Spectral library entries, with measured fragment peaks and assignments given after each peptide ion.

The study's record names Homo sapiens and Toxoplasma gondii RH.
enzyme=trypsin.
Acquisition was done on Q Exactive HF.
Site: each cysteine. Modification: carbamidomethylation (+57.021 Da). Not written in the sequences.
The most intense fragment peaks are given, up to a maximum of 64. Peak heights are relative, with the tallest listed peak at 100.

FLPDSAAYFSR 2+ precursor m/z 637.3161
[120.081, 5] imm F;
[129.103, 1];
[136.076, 1] imm Y;
[175.119, 2] y(1);
[185.093, 2];
[187.145, 2];
[213.087, 4];
[215.138, 2];
[228.136, 2];
[233.166, 9] a(2);
[261.160, 3] b(2);
[266.151, 3];
[276.133, 2];
[288.203, 2];
[300.120, 3] internal-PDS;
[330.146, 3];
[343.162, 2];
[353.147, 1];
[355.162, 3];
[374.240, 3];
[389.220, 6];
[409.217, 2] y(3);
[441.197, 8];
[456.247, 1];
[464.264, 2];
[483.258, 2];
[487.326, 6];
[501.267, 38];
[507.236, 2] y(9)++;
[526.293, 3];
[554.285, 3];
[572.298, 20];
[599.012, 2];
[600.877, 3];
[602.349, 5];
[619.301, 2];
[621.370, 3];
[643.323, 17] y(5);
[651.299, 4];
[668.328, 5];
[673.355, 16];
[714.375, 22];
[715.448, 8];
[742.380, 6];
[753.418, 3];
[768.408, 2];
[781.412, 4];
[786.438, 24];
[791.394, 2];
[799.420, 3];
[801.389, 66] y(7);
[830.458, 8];
[866.433, 4];
[880.442, 3];
[885.508, 16];
[892.448, 3];
[909.496, 8];
[916.417, 64] y(8);
[927.517, 100];
[943.466, 4];
[989.498, 6];
[995.491, 12];
[1013.467, 91] y(9);
[1097.577, 7]
Match probability: 0.99

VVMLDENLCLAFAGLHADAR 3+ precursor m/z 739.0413
[120.081, 7] imm F;
[129.103, 3];
[136.076, 2];
[147.113, 2];
[171.150, 6] a(2);
[175.119, 3] y(1);
[183.149, 2];
[199.145, 7] b(2);
[199.180, 2];
[200.138, 2] internal-NL-CO;
[201.124, 3];
[211.144, 3];
[213.087, 2];
[217.137, 4];
[228.135, 2] internal-NL;
[233.165, 6];
[237.134, 2];
[246.156, 7] y(2);
[261.159, 2];
[285.162, 2];
[312.156, 2];
[317.219, 2];
[330.184, 3] b(3);
[359.122, 5] internal-DEN;
[360.160, 3] internal-MLD;
[370.107, 20];
[388.136, 3];
[413.155, 3];
[432.220, 3] y(4);
[441.144, 24];
[445.244, 3];
[456.240, 2];
[472.204, 4] internal-LDEN;
[474.265, 2];
[552.202, 3];
[554.229, 7];
[557.286, 2];
[569.279, 10] y(5);
[629.346, 3];
[648.374, 33];
[651.328, 4] y(12)++;
[652.864, 16];
[699.314, 3];
[705.340, 5];
[712.336, 6];
[734.402, 3];
[759.413, 12];
[776.430, 4];
[792.427, 4];
[810.423, 49] y(8);
[835.436, 9];
[851.350, 9];
[853.409, 40];
[923.491, 26];
[945.459, 6];
[957.489, 69] y(9);
[981.514, 11];
[984.558, 8];
[994.529, 10];
[1028.527, 100] y(10);
[1141.614, 68] y(11);
[1222.645, 15];
[1301.640, 84] y(12);
[1304.722, 39]
Match probability: 0.99